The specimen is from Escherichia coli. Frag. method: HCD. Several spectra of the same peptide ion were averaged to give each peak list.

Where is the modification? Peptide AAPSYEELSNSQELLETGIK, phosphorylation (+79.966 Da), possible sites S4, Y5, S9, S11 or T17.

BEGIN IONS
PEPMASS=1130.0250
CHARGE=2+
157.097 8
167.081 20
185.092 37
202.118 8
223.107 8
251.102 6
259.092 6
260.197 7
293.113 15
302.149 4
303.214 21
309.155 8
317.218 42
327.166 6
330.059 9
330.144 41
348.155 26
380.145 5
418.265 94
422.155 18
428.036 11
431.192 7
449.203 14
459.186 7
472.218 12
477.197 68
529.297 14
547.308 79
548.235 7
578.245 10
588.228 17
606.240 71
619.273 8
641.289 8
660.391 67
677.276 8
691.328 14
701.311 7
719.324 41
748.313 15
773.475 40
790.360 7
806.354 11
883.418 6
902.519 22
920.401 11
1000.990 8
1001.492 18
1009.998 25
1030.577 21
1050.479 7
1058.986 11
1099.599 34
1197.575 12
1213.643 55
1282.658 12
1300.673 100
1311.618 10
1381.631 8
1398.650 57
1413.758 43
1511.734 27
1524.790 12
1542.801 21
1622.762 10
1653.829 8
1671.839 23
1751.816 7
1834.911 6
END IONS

Take y10 at 1197.575 and y11 at 1311.618: this evidence fits S11 and not S9. A modification at S11 accounts for b7 at 748.313, y12 at 1398.650 and y13 at 1511.734, whereas one at Y5 does not. The site that agrees with y4 at 418.265, y5 at 547.308 and y6 at 660.391 is S11 and not T17. The location is S11: AAPSYEELSNS[Phospho]QELLETGIK.

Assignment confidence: firm, 99%
Assignments: y12-H3PO4 1300.673, y4 418.265, y5 547.308, int. PSYEE 606.240, int. PSYE 477.197, y6 660.391, y12 1398.650, y11-H3PO4 1213.643, y13-H3PO4 1413.758, y3 317.218, int. PSYEEL 719.324, int. PSY-H2O 330.144, y7 773.475, int. PS 185.092, y10-H3PO4 1099.599, y13 1511.734, int. PSY 348.155, y18-H3PO4^2+ 1009.998, y15-H3PO4 1671.839, y8 902.519, y9 1030.577, y14-H3PO4 1542.801, int. PS-H2O 167.081, int. YEE 422.155, int. YE 293.113, b7 748.313, y5-H2O 529.297, y10 1197.575, b5-H2O 472.218, y18^2+ 1058.986, y11 1311.618, y14-H2O 1622.762, int. PS-CO 157.097, b4-H2O 309.155, y12-NH3 1381.631, int. SY-CO 223.107, b6 619.273, y15-H2O 1751.816, y2 260.197, y18-NH3^2+ 1050.479, y16-H3PO4 1834.911, int. EE 259.092, int. SY 251.102, b4 327.166, int. SYE 380.145